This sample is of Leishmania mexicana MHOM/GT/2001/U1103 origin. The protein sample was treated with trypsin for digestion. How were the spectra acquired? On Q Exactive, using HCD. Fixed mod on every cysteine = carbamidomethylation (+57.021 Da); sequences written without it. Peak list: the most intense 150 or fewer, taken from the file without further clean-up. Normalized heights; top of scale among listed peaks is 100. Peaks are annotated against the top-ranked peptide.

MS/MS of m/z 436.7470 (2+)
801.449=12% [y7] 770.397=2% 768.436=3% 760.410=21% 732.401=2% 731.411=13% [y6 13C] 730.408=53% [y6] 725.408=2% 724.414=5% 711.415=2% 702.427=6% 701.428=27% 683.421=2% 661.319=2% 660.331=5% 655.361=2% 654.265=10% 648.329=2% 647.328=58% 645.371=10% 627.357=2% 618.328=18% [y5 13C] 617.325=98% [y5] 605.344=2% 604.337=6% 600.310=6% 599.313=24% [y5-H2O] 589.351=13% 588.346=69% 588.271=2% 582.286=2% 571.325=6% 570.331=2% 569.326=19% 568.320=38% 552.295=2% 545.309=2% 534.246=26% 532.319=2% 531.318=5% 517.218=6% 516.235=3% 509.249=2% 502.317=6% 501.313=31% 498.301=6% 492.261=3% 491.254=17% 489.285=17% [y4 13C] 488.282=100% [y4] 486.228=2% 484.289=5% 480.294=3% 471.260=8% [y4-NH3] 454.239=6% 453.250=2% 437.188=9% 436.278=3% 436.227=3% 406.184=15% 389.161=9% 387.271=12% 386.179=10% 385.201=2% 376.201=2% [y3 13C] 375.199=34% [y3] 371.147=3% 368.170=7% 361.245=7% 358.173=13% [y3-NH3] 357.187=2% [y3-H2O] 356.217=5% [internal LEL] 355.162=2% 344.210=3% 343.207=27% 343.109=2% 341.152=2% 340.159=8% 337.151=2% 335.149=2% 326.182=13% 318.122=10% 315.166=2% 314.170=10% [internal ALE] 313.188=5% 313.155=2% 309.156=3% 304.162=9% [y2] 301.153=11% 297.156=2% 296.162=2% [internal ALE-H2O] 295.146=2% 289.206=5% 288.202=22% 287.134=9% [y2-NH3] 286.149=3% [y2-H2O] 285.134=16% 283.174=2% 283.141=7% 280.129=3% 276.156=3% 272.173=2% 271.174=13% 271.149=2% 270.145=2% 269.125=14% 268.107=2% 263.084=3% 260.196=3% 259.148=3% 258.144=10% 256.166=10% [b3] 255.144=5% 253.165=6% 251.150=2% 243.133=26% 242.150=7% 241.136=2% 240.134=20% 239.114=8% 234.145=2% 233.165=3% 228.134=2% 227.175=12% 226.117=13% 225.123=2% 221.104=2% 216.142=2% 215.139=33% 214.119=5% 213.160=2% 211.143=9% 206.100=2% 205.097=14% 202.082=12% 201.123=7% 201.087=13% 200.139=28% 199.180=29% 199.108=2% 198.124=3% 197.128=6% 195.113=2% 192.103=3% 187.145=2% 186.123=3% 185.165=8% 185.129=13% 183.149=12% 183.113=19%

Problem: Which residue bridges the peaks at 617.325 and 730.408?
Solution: The spacing comes out at 113.083. That corresponds to leucine or isoleucine (L/I), residue mass 113.084.

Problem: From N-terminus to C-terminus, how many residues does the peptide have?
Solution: Peptide length = 8 residues.

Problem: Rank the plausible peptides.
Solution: AALELAER - firm
Further peaks fit a co-eluting peptide: GNLSNVIR, 2+, precursor 436.75. Ions: 288.202 y2 | 387.271 y3 | 486.228 b5 | 501.313 y4 | 588.346 y5 | 701.428 y6